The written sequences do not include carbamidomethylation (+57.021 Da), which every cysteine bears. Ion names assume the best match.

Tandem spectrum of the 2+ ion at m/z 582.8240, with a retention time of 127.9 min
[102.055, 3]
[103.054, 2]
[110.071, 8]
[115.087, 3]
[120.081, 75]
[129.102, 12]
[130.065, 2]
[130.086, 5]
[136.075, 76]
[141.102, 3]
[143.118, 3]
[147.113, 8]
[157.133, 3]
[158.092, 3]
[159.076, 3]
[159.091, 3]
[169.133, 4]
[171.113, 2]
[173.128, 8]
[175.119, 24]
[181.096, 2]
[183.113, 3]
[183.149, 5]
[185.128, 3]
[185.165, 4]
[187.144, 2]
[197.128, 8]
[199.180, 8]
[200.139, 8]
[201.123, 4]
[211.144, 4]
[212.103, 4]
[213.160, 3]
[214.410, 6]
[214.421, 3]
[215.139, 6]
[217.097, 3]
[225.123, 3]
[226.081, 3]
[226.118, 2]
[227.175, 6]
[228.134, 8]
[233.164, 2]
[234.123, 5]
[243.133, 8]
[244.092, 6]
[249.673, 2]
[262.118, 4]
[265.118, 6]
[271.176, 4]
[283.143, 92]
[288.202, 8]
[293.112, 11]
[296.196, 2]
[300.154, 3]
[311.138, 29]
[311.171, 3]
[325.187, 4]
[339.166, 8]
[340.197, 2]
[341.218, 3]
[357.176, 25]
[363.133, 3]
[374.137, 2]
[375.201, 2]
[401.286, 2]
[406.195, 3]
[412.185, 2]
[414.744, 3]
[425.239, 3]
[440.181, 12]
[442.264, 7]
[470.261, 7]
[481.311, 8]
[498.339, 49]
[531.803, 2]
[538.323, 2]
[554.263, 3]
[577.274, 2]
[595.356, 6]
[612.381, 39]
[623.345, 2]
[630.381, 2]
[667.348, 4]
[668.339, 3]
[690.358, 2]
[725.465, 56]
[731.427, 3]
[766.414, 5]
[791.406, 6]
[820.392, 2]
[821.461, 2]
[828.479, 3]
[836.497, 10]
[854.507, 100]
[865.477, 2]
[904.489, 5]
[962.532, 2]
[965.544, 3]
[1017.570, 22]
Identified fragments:
175.119,y1 +R
288.202,y2 +L
401.286,y3 +I
498.339,y4 +P
249.673,y4^2+
612.381,y5 +N
725.465,y6 +L
854.507,y7 +E
1017.570,y8 +Y
311.138,b2 +FY
440.181,b3 +E
158.092,y1-17
271.176,y2-17
481.311,y4-17
595.356,y5-17
836.497,y7-18
283.143,a2
412.185,a3
183.149,internal PI-28
199.180,internal IL-28
200.139,internal LN-28
211.144,internal PI
212.103,internal NP
215.139,internal EL-28
225.123,internal EL-18
227.175,internal IL
228.134,internal LN
243.133,internal EL
265.118,internal YE-28
293.112,internal YE
325.187,internal LNP
339.166,internal ELN-18
357.176,internal ELN
406.195,internal YEL
102.055,immonium E
120.081,immonium F
136.075,immonium Y
Possible sequences:
* FYELNPILR - very strong
Chemical formula: C56H85N13O14 | Calculated monoisotopic mass: 1163.6339 Da | Precursor error: -0.4 ppm | Share of listed intensity explained: 77% | Bond coverage: 8 of 8 | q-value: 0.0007 | Measured neutral mass: 1163.633 Da

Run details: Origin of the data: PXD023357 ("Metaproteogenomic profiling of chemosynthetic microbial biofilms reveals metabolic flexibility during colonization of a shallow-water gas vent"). Sample conditions: organism: microbial mat metagenome (Epsilon- and Gammaproteobacteria); material: filamentous microbial biofilm; setting: shallow-water marine gas vent, about 3 m depth; extract: total protein, Laemmli buffer and urea, in-gel trypsin digest; method: label-free nanoLC-MS/MS, C18, Q Exactive HF, data-dependent acquisition. Digestion: trypsin.